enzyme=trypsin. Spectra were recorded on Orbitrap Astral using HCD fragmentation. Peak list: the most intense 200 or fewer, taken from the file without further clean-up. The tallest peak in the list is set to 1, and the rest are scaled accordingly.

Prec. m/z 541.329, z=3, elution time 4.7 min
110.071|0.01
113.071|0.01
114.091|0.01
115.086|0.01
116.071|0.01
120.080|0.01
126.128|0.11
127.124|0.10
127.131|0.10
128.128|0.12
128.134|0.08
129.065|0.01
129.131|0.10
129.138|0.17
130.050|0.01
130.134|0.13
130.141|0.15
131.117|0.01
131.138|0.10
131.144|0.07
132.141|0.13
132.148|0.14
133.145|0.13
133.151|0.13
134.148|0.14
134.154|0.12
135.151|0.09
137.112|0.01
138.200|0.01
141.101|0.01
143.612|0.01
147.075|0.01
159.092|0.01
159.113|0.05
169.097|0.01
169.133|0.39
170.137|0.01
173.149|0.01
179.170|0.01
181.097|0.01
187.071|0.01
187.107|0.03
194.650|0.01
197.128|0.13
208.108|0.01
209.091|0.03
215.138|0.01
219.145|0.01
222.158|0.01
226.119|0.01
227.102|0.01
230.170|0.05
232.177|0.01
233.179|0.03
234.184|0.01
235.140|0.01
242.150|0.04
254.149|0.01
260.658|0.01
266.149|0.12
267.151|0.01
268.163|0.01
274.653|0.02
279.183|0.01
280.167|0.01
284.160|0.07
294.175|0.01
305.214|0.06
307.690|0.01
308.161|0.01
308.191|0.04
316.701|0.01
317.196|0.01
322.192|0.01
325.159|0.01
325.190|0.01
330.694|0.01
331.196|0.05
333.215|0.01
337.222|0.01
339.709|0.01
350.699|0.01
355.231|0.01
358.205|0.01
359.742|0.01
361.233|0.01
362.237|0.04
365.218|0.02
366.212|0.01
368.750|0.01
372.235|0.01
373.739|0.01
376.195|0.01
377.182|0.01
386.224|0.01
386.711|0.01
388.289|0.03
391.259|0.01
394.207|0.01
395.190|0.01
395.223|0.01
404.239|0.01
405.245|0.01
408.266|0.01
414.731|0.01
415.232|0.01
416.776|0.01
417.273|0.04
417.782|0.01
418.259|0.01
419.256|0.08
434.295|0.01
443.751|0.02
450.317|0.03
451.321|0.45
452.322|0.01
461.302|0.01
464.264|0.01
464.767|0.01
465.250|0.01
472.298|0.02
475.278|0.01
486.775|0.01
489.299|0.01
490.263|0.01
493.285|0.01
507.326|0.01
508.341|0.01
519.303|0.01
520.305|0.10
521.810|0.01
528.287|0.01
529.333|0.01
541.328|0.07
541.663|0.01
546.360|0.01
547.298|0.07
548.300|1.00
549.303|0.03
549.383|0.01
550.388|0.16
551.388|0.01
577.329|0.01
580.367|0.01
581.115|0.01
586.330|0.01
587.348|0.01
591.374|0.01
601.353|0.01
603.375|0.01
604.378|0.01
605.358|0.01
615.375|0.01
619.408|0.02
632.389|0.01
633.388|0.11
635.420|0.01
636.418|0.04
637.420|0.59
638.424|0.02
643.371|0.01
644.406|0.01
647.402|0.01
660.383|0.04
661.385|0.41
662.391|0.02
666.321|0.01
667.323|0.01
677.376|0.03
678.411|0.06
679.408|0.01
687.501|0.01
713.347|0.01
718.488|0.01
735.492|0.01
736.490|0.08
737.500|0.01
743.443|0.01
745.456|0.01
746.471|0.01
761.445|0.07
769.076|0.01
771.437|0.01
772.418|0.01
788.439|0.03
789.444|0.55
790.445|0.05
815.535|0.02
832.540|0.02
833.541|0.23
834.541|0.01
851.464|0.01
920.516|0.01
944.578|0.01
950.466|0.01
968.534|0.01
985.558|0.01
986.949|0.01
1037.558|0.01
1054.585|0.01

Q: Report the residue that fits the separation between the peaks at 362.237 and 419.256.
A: Difference 57.019, in line with glycine (G) (residue mass 57.021).

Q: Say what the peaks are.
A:
126.128,tag reporter
127.124,tag reporter
127.131,tag reporter
128.128,tag reporter
128.134,tag reporter
129.131,tag reporter
129.138,tag reporter
130.134,tag reporter
130.141,tag reporter
131.138,tag reporter
131.144,tag reporter
132.141,tag reporter
132.148,tag reporter
133.145,tag reporter
133.151,tag reporter
134.148,tag reporter
134.154,tag reporter
135.151,tag reporter
159.113,int(VS-CO)
169.097,int(VS-H2O)
169.133,int(PV-CO)
170.137,int(PV-CO) isotope
187.071,int(GE)
187.107,int(VS)
197.128,int(PV)
226.119,int(QP)
242.150,int(IQ)
266.149,int(PVS-H2O)
267.151,int(PVS-H2O) isotope
284.160,int(PVS)
305.214,intact tag
359.742,y4-H2O++
362.237,b1
368.750,y4++
391.259,a2
408.266,y5-H2O++
417.273,y5++
419.256,b2
434.295,y1-NH3
451.321,y1
452.322,y1 isotope
472.298,y6-H2O++
520.305,a3
529.333,y7-NH3++
541.328,p+++
541.663,p+++ isotope
548.300,b3
549.303,b3 isotope
550.388,y2
551.388,y2 isotope
619.408,y3-H2O
633.388,a4
637.420,y3
638.424,y3 isotope
643.371,b4-H2O
661.385,b4
662.391,b4 isotope
736.490,y4
761.445,a5
771.437,b5-H2O
772.418,b5-NH3
789.444,b5
790.445,b5 isotope
815.535,y5-H2O
833.541,y5
834.541,y5 isotope
944.578,y6-NH3
968.534,b7-NH3
985.558,b7
1054.585,b8-H2O

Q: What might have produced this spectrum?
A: {"(tmtpro)-GGEIQPVSVK(tmtpro)": "99%"}